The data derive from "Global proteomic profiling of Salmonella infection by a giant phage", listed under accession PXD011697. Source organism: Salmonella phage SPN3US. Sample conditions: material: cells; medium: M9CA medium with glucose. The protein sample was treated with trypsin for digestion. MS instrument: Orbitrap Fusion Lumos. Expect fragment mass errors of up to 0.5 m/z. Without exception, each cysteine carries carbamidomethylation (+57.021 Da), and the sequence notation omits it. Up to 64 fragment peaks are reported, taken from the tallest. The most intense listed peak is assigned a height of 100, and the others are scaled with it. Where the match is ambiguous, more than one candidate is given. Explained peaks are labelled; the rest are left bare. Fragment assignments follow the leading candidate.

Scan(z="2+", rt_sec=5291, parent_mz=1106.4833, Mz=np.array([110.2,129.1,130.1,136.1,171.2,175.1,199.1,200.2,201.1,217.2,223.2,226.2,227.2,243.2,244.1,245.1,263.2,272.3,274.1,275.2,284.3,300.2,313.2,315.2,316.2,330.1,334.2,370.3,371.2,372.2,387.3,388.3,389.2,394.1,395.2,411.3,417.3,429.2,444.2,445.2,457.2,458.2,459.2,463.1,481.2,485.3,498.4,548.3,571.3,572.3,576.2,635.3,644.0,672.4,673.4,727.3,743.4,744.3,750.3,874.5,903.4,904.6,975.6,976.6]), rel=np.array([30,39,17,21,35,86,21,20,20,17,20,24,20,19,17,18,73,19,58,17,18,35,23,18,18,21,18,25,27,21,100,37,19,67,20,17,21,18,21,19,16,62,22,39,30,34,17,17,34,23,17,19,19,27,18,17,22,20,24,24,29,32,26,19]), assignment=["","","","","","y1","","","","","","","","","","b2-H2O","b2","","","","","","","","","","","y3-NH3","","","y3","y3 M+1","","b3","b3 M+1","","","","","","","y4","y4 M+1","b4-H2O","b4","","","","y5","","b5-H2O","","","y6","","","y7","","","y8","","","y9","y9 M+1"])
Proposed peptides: {"M[Oxidation]DMSLAEDAQETMATLAPDR": "95%"}
PTMs: oxidation on M1
Precursor mass error: +1.2 ppm
Intensity explained: 42%
Bond coverage: 11 of 19